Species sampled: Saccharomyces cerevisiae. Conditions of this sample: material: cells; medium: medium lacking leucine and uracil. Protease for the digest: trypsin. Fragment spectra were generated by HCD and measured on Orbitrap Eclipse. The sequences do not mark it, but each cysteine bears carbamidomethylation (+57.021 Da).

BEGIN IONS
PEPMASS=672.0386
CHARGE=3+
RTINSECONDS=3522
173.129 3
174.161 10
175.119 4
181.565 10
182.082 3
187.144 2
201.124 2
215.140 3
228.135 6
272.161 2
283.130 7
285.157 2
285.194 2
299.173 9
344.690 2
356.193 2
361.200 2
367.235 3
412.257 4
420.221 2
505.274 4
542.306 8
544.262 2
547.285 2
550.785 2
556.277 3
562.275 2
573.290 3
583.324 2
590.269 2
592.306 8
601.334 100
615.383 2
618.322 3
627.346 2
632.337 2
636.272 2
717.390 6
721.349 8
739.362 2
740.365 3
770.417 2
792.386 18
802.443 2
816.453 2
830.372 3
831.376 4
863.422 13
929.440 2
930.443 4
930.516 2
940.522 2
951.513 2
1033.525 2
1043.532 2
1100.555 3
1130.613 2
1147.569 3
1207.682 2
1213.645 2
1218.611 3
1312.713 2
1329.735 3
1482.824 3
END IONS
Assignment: INALLTK[+42.0106]ANK[+42.0106]AAESSTAAR
P(correct): 90%
Alternative assignments: -
Monoisotopic mass: 2013.0855 Da
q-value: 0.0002
Species: Saccharomyces cerevisiae
Observed mass: 2013.094 Da
Labelled peaks: 175.119 -> y1, 505.274 -> y5, 592.306 -> y6, 721.349 -> y7, 792.386 -> y8, 863.422 -> y9, 1033.525 -> y10, 1147.569 -> y11, 1218.611 -> y12, 228.135 -> b2, 299.173 -> b3, 412.257 -> b4, 356.193 -> K[+42.0106]AN internal